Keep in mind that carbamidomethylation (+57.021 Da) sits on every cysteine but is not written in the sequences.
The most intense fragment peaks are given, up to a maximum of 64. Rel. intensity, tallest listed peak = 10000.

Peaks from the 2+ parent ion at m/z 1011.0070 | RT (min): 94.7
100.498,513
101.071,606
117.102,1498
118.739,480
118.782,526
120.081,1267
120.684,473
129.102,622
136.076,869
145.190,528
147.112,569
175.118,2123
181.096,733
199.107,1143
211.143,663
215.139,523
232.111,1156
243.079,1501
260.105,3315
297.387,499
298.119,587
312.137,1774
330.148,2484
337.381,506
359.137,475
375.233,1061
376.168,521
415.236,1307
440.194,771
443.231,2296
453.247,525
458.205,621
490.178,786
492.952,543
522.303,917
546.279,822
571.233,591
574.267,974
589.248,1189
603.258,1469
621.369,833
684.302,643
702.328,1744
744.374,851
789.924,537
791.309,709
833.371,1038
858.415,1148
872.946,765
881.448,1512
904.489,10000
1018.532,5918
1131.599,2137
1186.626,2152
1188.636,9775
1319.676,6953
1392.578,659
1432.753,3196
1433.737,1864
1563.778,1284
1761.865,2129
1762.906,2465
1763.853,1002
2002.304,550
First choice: VCPTMLMGLNPGEVFTVR - 0.99
PTMs: only the fixed ones; Molecular formula: C88H145N23O25S3; Theoretical neutral mass: 2019.9944 Da; Error: +2.5 ppm; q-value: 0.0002; Taxon: Marchantia polymorpha; Measured neutral mass: 2019.999 Da
Fragment annotation:
m/z 175.118: y1
m/z 375.233: y3
m/z 522.303: y4
m/z 621.369: y5
m/z 904.489: y8
m/z 1018.532: y9
m/z 1131.599: y10
m/z 1188.636: y11
m/z 1319.676: y12
m/z 1432.753: y13
m/z 1563.778: y14
m/z 881.448: y16++
m/z 260.105: b2
m/z 458.205: b4
m/z 589.248: b5
m/z 702.328: b6
m/z 833.371: b7
m/z 872.946: y16-NH3++
m/z 440.194: b4-H2O
m/z 571.233: b5-H2O
m/z 232.111: a2
m/z 181.096: internal PT-H2O
m/z 199.107: internal PT
m/z 312.137: internal PTM-H2O
m/z 330.148: internal PTM
m/z 359.137: internal CPT
m/z 376.168: internal MLM
m/z 415.236: internal LMGL
m/z 443.231: internal PTML
m/z 490.178: internal CPTM
m/z 574.267: internal PTMLM
m/z 120.081: immonium F

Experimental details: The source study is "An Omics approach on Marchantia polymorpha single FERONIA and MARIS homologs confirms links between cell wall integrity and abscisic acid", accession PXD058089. Sample organism: Marchantia polymorpha. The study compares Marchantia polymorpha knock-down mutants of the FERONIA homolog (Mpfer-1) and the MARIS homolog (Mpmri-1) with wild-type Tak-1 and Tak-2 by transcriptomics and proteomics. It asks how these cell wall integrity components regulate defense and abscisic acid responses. The sample: run type: fraction series; material: thallus with rhizoids; pooled conditions: Tak-1, Tak-2, Mpfer-1, Mpmri-1; extract: strong cation exchange fractionation; fraction: SCX fraction 6. Proteins were subjected to digestion with trypsin. For these measurements the instrument was Q Exactive Plus and fragmentation was done by HCD.